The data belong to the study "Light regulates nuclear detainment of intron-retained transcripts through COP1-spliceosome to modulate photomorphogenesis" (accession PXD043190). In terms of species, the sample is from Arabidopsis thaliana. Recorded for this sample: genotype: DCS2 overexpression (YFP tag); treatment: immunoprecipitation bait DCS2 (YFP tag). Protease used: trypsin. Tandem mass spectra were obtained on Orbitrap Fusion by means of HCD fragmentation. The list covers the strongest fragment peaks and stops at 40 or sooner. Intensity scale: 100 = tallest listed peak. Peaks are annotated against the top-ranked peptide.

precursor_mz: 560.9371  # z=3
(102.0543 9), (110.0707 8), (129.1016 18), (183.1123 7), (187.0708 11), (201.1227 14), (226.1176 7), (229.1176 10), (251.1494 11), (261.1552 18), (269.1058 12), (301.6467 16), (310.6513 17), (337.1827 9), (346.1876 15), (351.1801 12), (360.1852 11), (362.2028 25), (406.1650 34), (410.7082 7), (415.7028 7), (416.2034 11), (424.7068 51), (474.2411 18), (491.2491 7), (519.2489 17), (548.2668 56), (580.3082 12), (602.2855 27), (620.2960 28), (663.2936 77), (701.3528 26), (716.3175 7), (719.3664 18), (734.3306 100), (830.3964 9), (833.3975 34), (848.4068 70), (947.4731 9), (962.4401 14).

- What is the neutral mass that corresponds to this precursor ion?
  It is 1679.789 Da, since (m/z − 1.00728) × 3 gives that value.

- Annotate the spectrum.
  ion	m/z
y2 +NK	261.1552
y3 +T	362.2028
y4 +E	491.2491
y5 +G	548.2668
y6 +D	663.2936
y7 +A	734.3306
y8 +V	833.3975
y9 +E	962.4401
b2 +MH	269.1058
b3 +H	406.1650
b4 +L	519.2489
b5 +T	620.2960
b5++	310.6513
b6 +V	719.3664
b6++	360.1852
b7 +E	848.4068
b7++	424.7068
b8 +V	947.4731
b8++	474.2411
y1-H2O	129.1016
y7-H2O	716.3175
b5-H2O	602.2855
b5-H2O++	301.6467
b6-H2O	701.3528
b6-H2O++	351.1801
b7-H2O	830.3964
b7-H2O++	415.7028
int TV-H2O	183.1123
int AD	187.0708
int TV	201.1227
int VE	229.1176
int HL	251.1494
imm. E	102.0543
imm. H	110.0707

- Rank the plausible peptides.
  MHHLTVEVADGETNK
How sure: very high

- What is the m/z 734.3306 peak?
  That's y7 at m/z 734.3306, in other words the last 7 residues (ADGETNK), charge 1+.

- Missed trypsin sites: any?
  Zero.

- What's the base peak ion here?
  m/z: 734.3306 | Ion: y7 | Description: the last 7 residues (ADGETNK), charge 1+